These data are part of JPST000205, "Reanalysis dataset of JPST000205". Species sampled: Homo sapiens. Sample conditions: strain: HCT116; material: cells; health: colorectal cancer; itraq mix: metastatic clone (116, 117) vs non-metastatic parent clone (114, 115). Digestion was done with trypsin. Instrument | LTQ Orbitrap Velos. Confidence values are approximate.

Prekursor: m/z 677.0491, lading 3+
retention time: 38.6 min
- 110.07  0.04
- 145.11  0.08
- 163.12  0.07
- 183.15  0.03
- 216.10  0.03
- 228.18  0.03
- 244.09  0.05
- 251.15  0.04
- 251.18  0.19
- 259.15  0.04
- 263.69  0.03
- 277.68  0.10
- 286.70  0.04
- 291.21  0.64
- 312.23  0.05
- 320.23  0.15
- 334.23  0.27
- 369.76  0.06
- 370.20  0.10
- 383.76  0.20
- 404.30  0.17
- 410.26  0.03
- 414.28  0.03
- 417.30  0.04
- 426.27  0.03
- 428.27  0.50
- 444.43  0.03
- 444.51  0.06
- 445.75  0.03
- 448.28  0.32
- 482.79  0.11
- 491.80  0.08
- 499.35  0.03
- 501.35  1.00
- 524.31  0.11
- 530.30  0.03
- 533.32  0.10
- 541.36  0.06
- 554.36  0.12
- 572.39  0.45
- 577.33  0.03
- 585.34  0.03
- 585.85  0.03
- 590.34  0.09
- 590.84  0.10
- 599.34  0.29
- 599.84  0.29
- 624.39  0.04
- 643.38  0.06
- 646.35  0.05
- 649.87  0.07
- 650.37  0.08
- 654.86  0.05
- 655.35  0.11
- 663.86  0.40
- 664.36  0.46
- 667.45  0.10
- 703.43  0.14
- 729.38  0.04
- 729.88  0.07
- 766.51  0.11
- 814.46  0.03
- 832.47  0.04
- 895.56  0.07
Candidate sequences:
* [iTRAQ4plex]-K[iTRAQ4plex]HLVESTNEMAPLK[iTRAQ4plex] (confidence 0.99)
PTMs: an iTRAQ 4-plex tag on the N-terminus, an iTRAQ 4-plex tag on K1 and an iTRAQ 4-plex tag on K14
Molecular formula: C81[13C]9H153N22[15N]3O25S
Theoretical neutral mass: 2028.1403 Da
Protein's organism: Homo sapiens
Precursor neutral mass: 2028.125 Da
Order not shown by the fragments: T7-N8
Peaks accounted for:
501.35: y3+
291.21: y1+
664.36: b9++ isotope
572.39: y4+
663.86: b9++
448.28: b5++
599.84: b8++ isotope
599.34: b8++
334.23: b3++
383.76: b4++
251.18: y3++
404.30: y2+
703.43: y5+
554.36: b2+
655.35: b9-NH3++
482.79: b6-H2O++
766.51: b4+
590.84: b8-H2O++ isotope
667.45: b3+
277.68: b2++
533.32: b7-H2O++
590.34: b8-H2O++
491.80: b6++
145.11: intact tag
895.56: b5+
729.88: y12-NH3++
244.09: internal NE
654.86: b9-H2O++
251.15: internal HL
832.47: y6+
729.38: b10++
110.07: Imm-H
417.30: b1+
286.70: y4++
814.46: y6-H2O+
216.10: internal TN